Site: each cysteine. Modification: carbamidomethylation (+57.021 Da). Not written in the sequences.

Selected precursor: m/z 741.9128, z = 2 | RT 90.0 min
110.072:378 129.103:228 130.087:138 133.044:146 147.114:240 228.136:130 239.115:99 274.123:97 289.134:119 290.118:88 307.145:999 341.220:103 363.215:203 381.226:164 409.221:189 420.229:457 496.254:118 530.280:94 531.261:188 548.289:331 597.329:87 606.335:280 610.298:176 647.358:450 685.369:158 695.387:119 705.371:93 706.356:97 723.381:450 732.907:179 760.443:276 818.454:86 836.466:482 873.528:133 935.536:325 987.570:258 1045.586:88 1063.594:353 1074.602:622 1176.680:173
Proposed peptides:
- IGTHSNLIVQLCK, almost certain, 99%
Modifications: only the fixed ones | Elemental formula: C64H111N19O19S | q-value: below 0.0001 | Observed mass: 1481.811 Da | Order not shown by the fragments: G2-T3
Explained peaks:
110.072,imm(H)
129.103,y1-H2O
130.087,y1-NH3
133.044,imm(C(cam))
147.114,y1
228.136,internal-NL
239.115,internal-TH
274.123,internal-LC
289.134,y2-H2O
290.118,y2-NH3
307.145,y2
341.220,internal-NLI
381.226,a4
409.221,b4
420.229,y3
496.254,b5
530.280,y4-H2O
531.261,y4-NH3
548.289,y4
597.329,y10-H2O++
606.335,y10++
610.298,b6
647.358,y5
685.369,y12++
695.387,a7
705.371,b7-H2O
706.356,b7-NH3
723.381,b7
732.907,precursor-H2O++
760.443,y6
818.454,b8-H2O
836.466,b8
873.528,y7
935.536,b9
987.570,y8
1045.586,b10-H2O
1063.594,b10
1074.602,y9
1176.680,b11

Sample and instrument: The sample derives from Drosophila melanogaster. Protease used: trypsin. The technique used to fragment the peptides was HCD.